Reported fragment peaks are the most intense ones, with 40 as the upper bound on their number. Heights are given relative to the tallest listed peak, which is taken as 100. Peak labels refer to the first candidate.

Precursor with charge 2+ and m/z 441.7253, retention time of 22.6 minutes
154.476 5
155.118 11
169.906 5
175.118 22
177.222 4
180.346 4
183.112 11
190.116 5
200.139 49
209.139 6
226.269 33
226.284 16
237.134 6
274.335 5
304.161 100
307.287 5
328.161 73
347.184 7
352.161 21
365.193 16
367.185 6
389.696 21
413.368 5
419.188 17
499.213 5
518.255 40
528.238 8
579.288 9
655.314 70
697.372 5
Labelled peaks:
| m/z | ion |
|---|---|
| 175.118 | y1 |
| 304.161 | y2 |
| 419.188 | y3 |
| 518.255 | y4 |
| 655.314 | y5 |
| 328.161 | y5 2+ |
| 365.193 | b3 |
| 579.288 | b5 |
| 347.184 | b3-H2O |
| 200.139 | a2 |
| 209.139 | internal HV-CO |
| 237.134 | internal HV |
| 352.161 | internal HVD |
Candidate sequences: {"NLHVDER": "99%"}
Modified residues: none
Calculated mass: 881.4355 Da
Bonds covered: 5 of 6
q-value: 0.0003
Observed mass: 881.436 Da
Order taken from the database: N1-L2

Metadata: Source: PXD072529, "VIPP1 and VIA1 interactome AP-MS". The study covers Synechocystis sp. PCC 6803 and Chlamydomonas reinhardtii. Conditions of this sample: extract: co-immunoprecipitation eluate, in-gel trypsin digest. enzyme=trypsin. For these spectra the fragmentation method was HCD.